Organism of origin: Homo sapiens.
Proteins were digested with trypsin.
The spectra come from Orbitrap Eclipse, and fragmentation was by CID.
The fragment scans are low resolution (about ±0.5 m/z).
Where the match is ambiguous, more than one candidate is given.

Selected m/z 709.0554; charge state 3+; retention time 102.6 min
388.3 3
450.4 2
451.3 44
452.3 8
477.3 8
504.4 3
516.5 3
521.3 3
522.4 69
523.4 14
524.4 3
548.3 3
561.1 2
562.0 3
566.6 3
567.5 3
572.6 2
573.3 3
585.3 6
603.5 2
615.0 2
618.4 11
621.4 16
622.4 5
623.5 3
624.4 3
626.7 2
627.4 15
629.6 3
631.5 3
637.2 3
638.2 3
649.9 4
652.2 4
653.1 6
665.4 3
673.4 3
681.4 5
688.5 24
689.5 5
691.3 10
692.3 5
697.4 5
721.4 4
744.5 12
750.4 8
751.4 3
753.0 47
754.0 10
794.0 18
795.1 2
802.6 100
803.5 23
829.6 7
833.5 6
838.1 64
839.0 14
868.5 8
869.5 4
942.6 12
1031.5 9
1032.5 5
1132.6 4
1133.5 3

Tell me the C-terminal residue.
It is lysine (K).

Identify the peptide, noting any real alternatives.
[TMTpro]-LCSLFYTNEEVAK[TMTpro]
Reliability: confident

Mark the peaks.
451.3	y1
452.3	y1 13C
521.3	b2
522.4	y2
523.4	y2 13C
621.4	y3
622.4	y3 13C
688.5	b9++
721.4	b4
750.4	y4
751.4	y4 13C
753.0	b10++
802.6	b11++
838.1	b12++
868.5	b5
869.5	b5 13C
1031.5	b6
1032.5	b6 13C
1132.6	b7
1133.5	b7 13C

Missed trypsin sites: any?
It has none.

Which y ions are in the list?
y1, y2, y3 and y4.

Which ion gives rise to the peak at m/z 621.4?
m/z 621.4 is y3: the last 3 residues (VAK), charge 1+.

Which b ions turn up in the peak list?
b2, b4, b5, b6, b7, b9, b10, b11 and b12.